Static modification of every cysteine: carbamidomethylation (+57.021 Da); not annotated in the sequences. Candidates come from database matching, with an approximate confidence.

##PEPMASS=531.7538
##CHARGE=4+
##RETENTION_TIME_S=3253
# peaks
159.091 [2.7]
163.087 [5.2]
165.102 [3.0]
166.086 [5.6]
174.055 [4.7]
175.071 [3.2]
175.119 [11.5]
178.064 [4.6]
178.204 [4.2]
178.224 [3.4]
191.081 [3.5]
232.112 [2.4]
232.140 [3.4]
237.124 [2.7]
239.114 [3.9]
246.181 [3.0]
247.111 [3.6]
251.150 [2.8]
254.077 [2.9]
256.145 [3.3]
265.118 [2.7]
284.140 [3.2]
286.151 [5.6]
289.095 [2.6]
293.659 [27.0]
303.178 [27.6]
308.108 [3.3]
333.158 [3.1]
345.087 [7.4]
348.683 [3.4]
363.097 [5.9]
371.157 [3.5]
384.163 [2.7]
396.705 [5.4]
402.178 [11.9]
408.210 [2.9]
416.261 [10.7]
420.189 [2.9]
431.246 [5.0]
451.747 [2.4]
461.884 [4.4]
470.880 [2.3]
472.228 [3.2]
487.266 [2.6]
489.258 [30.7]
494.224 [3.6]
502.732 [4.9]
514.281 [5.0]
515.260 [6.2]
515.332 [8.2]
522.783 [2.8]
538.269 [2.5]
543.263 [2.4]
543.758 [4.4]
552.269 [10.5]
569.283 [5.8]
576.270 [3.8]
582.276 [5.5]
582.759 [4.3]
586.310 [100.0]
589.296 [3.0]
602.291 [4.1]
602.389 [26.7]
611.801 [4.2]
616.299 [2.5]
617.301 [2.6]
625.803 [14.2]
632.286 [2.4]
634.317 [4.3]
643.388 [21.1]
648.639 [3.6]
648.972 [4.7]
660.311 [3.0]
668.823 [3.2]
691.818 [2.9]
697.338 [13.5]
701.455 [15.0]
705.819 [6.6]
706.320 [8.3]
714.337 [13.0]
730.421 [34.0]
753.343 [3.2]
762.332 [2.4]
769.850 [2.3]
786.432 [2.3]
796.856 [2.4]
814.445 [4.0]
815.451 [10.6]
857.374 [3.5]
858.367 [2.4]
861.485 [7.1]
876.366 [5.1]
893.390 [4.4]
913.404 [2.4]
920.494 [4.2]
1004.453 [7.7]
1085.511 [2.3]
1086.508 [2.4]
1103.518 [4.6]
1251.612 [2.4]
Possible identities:
1) YTHLSCNKVFCQPWQR - almost certain, 99%
Modified residues: only the fixed ones
Formula: C94H138N28O25S2
Measured neutral mass: 2122.986 Da
Peaks accounted for: 159.091 = imm. W, 175.119 = y1, 237.124 = a2, 239.114 = int(TH), 247.111 = b2-H2O, 251.150 = int(HL), 256.145 = int(PW-CO), 265.118 = b2, 284.140 = int(PW), 286.151 = y2-NH3, 289.095 = int(CQ), 293.659 = y4²⁺, 303.178 = y2, 308.108 = int(FC), 384.163 = b3-H2O, 402.178 = b3, 470.880 = b11³⁺, 472.228 = y3-NH3, 487.266 = a4, 489.258 = y3, 494.224 = b8-NH3²⁺, 502.732 = b8²⁺, 515.260 = b4, 543.263 = b9-H2O²⁺, 543.758 = b9-NH3²⁺, 552.269 = b9²⁺, 569.283 = y4-NH3, 586.310 = y4, 602.291 = b5, 625.803 = b10²⁺, 697.338 = y5-NH3, 705.819 = b11²⁺, 706.320 = b11²⁺ isotope, 753.343 = y11-NH3²⁺, 762.332 = b6, 769.850 = b12²⁺, 796.856 = y12-NH3²⁺, 857.374 = y6-NH3, 876.366 = b7, 1004.453 = b8, 1085.511 = b9-H2O, 1086.508 = b9-NH3

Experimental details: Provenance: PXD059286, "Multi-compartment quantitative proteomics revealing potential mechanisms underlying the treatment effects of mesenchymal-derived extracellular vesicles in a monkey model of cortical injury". The sample was sourced from Macaca mulatta. Conditions of this sample: material: depleted plasma; health: cortical injury of primary motor cortex; time: 14 days after injury (before second infusion). The proteins were cleaved with trypsin. MS2 spectra: HCD, acquired on Orbitrap Fusion Lumos.